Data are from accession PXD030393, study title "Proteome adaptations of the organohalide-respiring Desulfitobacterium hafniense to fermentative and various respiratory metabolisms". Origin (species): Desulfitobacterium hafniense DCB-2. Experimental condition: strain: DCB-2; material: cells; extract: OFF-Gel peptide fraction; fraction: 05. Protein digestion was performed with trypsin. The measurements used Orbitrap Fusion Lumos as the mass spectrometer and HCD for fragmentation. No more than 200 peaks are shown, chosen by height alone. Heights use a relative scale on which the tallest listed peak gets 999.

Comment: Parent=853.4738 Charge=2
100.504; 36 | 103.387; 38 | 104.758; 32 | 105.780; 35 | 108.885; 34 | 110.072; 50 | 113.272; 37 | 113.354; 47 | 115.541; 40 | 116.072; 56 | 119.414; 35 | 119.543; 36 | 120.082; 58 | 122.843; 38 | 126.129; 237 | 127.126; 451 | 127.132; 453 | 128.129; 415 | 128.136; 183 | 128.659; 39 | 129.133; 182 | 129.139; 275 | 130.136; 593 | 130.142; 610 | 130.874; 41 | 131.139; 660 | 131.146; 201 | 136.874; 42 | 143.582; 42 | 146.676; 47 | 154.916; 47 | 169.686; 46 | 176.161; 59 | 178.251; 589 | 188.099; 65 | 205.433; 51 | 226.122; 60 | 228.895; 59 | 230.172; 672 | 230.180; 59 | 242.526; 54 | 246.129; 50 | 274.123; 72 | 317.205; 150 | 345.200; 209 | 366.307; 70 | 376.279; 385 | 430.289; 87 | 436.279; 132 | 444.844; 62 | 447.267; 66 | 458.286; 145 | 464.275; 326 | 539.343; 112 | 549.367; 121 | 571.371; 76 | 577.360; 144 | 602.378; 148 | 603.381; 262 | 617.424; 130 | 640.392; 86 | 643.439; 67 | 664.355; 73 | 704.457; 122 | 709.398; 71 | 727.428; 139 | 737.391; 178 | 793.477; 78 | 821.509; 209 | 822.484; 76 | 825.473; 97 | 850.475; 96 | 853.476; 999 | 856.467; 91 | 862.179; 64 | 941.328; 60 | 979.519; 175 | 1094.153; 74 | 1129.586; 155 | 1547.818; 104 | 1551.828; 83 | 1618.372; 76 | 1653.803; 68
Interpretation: [+229.1629]-SFIC[+57.0215]LESTYK[+229.1629]
Assignment confidence: 0.99
Modifications: a TMT 6/10/11-plex tag on the N-terminus, carbamidomethylation on C4 and a TMT 6/10/11-plex tag on K10; Chemical formula: C72[13C]8H126N14[15N]2O22S; Calculated mass: 1704.9162 Da; Intensity explained: 66%; Backbone bonds with an ion: 9 of 9; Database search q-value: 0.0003; Protein's organism: Desulfitobacterium hafniense; Measured neutral mass: 1704.933 Da
What each peak is:
120.082 → imm(F)
126.129 → reporter ion
127.126 → reporter ion
127.132 → reporter ion
128.129 → reporter ion
128.136 → reporter ion
129.133 → reporter ion
129.139 → reporter ion
130.136 → reporter ion
130.142 → reporter ion
131.139 → reporter ion
131.146 → reporter ion
230.172 → cleaved tag
317.205 → b1
376.279 → y1
436.279 → a2
464.275 → b2
539.343 → y2
549.367 → a3
577.360 → b3
640.392 → y3
709.398 → a4
727.428 → y4
737.391 → b4
822.484 → a5
850.475 → b5
853.476 → parent++
856.467 → y5
979.519 → b6
1129.586 → y7